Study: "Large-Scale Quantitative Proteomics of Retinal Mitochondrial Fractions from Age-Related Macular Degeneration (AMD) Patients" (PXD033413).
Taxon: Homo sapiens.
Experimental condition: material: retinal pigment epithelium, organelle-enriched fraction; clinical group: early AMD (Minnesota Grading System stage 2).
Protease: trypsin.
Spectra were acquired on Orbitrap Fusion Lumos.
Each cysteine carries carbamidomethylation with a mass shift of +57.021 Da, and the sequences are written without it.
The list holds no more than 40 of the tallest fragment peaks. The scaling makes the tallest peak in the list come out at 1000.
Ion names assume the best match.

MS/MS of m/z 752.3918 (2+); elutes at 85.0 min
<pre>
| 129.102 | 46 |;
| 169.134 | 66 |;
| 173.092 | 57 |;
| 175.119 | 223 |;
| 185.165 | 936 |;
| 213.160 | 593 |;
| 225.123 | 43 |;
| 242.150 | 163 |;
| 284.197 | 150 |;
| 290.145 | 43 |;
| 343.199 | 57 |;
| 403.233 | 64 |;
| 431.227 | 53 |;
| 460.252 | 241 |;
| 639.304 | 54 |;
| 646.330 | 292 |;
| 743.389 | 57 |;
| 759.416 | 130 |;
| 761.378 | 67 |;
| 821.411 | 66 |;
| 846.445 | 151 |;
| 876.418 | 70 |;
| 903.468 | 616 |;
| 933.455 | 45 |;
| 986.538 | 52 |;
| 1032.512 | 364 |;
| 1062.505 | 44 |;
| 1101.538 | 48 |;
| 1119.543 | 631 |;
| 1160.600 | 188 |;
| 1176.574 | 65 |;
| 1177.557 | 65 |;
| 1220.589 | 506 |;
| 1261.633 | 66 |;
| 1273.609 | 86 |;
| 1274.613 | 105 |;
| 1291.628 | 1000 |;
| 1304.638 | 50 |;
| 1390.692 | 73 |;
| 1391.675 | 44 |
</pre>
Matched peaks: 1291.628 [y12]; 185.165 [a2]; 1119.543 [y10]; 903.468 [y8]; 213.160 [b2]; 1220.589 [y11]; 1032.512 [y9]; 646.330 [y5]; 460.252 [y4]; 175.119 [y1]; 846.445 [y7]; 284.197 [b3]; 759.416 [y6]; 1274.613 [y12-H2O M+1]; 1273.609 [y12-H2O]; 1390.692 [y13]; 403.233 [y3]; 743.389 [precursor-H2O 2+]; 173.092 [internal AT]; 290.145 [y2]
ID: IVATSEGSLWGLDR
Probability correct: 99%
Chemical formula: C66H106N18O22; Calculated monoisotopic mass: 1502.7729 Da; Error: -2.6 ppm; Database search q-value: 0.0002; From protein: cAMP-dependent protein kinase type II-alpha regulatory subunit (PRKAR2A, P13861); Location: 221-234; Protein's organism: Homo sapiens